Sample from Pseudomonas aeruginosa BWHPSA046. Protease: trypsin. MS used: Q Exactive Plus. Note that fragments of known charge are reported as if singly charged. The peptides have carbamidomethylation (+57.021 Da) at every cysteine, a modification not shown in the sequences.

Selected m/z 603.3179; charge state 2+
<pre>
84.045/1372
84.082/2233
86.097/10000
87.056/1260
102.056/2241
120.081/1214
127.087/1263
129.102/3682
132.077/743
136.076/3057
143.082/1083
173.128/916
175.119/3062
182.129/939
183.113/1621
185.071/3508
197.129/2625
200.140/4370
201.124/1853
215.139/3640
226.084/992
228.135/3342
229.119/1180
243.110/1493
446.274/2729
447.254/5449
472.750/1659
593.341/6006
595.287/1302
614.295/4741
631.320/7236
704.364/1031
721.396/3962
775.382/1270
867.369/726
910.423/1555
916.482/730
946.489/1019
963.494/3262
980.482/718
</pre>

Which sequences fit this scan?
ELNQQFGTLR
Confidence: firm, 99%

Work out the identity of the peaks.
84.045: immonium E-H2O | 86.097: immonium L/I | 87.056: immonium N | 102.056: a1 | 120.081: immonium F | 175.119: y1 | 215.139: a2 | 446.274: y4 | 593.341: y5 | 595.287: b5-H2O | 704.364: y6-NH3 | 721.396: y6 | 946.489: y8-NH3 | 963.494: y8

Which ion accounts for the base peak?
m/z 86.097: immonium L/I, the immonium ion of leucine or isoleucine.